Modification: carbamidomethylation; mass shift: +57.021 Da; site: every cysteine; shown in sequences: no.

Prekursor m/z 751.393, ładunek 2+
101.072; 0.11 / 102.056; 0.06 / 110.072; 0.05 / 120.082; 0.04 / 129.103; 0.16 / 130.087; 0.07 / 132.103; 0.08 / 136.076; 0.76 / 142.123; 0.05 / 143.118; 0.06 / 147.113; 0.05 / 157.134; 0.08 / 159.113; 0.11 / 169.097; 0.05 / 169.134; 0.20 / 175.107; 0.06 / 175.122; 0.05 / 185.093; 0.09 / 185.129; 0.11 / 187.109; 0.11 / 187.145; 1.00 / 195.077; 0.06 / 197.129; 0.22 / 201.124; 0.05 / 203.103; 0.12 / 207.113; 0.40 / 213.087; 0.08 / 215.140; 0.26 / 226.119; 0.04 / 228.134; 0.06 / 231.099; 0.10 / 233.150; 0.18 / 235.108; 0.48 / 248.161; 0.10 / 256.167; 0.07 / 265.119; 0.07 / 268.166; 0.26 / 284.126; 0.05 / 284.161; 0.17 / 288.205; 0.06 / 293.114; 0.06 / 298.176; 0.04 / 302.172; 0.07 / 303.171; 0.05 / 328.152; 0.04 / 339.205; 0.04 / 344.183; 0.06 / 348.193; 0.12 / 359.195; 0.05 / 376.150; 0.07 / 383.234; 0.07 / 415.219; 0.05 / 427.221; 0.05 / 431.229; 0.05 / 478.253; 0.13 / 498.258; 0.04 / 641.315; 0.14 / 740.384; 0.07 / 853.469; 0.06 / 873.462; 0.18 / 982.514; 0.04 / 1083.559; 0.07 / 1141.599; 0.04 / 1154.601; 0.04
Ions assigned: y1 at 147.11, y2 at 248.16, y4 at 478.25, y5 at 641.32, y6 at 740.38, y7 at 853.47, y8 at 982.51, y9 at 1083.56, y10 at 1154.60, b2 at 235.11, b3 at 348.19, y1-H2O at 129.10, y1-NH3 at 130.09, y3-H2O at 359.20, a2 at 207.11, internal ALA at 256.17, internal TEL at 344.18, internal LATE at 415.22, E immonium at 102.06, Y immonium at 136.08
Proposed peptide: YALATELVYTETK
Est. probability: 99%
Chemical formula: C69H108N14O23
Calculated monoisotopic mass: 1500.7712 Da
Explained intensity: 38%
Taxon: Neurospora crassa
Residues the ladder does not order: Y1-A2, T10-E11

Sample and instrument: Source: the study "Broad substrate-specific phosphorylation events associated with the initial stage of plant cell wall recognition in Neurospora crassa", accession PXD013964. The origin of the sample is Neurospora crassa. Sample conditions: strain: FGSC 2489; genotype: wild type; medium: Vogel's salts, pre-grown on 2% sucrose; treatment: D-xylose; dose: 2 mM; time: 2 minute. Enzyme: trypsin. MS used: Q Exactive.